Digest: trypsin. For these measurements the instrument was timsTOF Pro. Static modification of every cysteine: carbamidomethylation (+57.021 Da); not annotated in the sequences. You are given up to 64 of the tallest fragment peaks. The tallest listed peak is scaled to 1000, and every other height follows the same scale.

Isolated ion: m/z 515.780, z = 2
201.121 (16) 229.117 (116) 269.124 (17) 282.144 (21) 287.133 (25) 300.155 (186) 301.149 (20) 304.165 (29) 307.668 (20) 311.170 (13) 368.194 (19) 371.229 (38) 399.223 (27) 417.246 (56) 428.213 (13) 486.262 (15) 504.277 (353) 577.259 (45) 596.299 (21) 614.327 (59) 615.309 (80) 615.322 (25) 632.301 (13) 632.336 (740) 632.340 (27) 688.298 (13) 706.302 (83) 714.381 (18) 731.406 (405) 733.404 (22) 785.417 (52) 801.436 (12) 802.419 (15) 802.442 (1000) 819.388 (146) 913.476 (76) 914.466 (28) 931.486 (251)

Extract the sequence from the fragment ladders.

Precursor: m/z 515.780; charge: 2+; neutral mass: 1029.545 Da.

The y ions, taken from the C-terminus, build up from water plus a proton (19.018):
y2 304.165: +285.147 = a gap, perhaps E + R, or V + W
y3 417.246: +113.081 = L/I
y4 504.277: +87.031 = S
y5 632.336: +128.059 = Q
y6 731.406: +99.070 = V
y7 802.442: +71.036 = A
y8 931.486: +129.044 = E
Last y -> MH+ (whole peptide): 99.07 = V

b ladder, starting at 1.007 for a proton, read from the N-terminus:
b2 229.117: +228.110 = a gap, perhaps D + L/I, or E + V, or M + P
b3 300.155: +71.038 = A
b4 399.223: +99.068 = V

The steps fix VEAVQSL[gap 285.147], where a mass stands for residues that they leave open. L stands for leucine or isoleucine, which have the same mass.

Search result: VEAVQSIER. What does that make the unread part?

285.147 Da is ER, whose residues add up to 285.144.
Total: 1029.545 Da calculated, 1029.545 Da from the precursor.

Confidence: very high
Ion assignments: 201.121 (a(2)), 229.117 (b(2)), 282.144 (b(3)-18), 287.133 (y(2)-17), 300.155 (b(3)), 304.165 (y(2)), 307.668 (y(5)-18^2+), 371.229 (a(4)), 399.223 (b(4)), 417.246 (y(3)), 428.213 (internal-EAVQ), 486.262 (y(4)-18), 504.277 (y(4)), 596.299 (b(6)-18), 614.327 (y(5)-18), 615.309 (y(5)-17), 632.336 (y(5)), 714.381 (y(6)-17), 731.406 (y(6)), 785.417 (y(7)-17), 802.442 (y(7)), 913.476 (y(8)-18), 914.466 (y(8)-17), 931.486 (y(8))